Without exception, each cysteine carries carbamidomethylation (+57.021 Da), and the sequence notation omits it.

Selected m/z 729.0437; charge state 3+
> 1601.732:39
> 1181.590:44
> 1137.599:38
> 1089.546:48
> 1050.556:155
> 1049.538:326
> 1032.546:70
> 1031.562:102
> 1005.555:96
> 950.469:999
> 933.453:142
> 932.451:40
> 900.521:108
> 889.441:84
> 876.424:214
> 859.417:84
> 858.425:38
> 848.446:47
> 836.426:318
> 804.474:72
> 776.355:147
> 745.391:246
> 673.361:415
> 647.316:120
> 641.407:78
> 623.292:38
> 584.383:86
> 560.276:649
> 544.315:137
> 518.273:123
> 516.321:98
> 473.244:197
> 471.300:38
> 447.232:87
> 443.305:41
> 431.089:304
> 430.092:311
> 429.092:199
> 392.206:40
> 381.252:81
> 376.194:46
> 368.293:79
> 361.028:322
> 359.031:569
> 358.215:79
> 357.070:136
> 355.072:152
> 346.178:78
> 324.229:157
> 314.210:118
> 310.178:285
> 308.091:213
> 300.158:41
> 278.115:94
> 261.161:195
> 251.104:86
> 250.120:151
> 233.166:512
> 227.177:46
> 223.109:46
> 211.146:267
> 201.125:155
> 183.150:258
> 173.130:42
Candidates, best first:
1. IFPLLGYSNMVNYISYYK (confidence 0.99)
PTMs: none; Molecular formula: C106H153N21O27S; Calculated monoisotopic mass: 2184.0965 Da; Precursor error: +5.8 ppm; Explained intensity: 56%; Bond coverage: 14 of 17; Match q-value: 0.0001; Protein: Hemelipoglycoprotein, putative (IscW_ISCW024299, B7PJC0); Location: 45-62; Species: Ixodes scapularis
Marked peaks: y7 = 950.469, y4 = 560.276, a2 = 233.166, y5 = 673.361, y8 = 1049.538, y6 = 836.426, y2 = 310.178, int(PL) = 211.146, int(PL-CO) = 183.150, y3 = 473.244, b2 = 261.161, int(PLL) = 324.229, int(IS) = 201.125, int(NY-CO) = 250.120, int(PLLGY) = 544.315, b9 = 1005.555, int(NY) = 278.115, int(YS) = 251.104, b5 = 584.383, int(PLLG) = 381.252, b3 = 358.215, b6 = 641.407, b7 = 804.474, int(YS-CO) = 223.109, int(LL) = 227.177, int(IS-CO) = 173.130, a4 = 443.305, y7-H2O = 932.451, y13 = 1601.732, b4 = 471.300

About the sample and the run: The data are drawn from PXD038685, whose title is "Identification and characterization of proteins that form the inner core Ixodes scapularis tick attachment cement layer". The study covers Ixodes scapularis and Oryctolagus cuniculus. Conditions of this sample: extract: urea protein extract, trypsin digest. Proteins were cut into peptides with trypsin. Instrument = Q Exactive HF.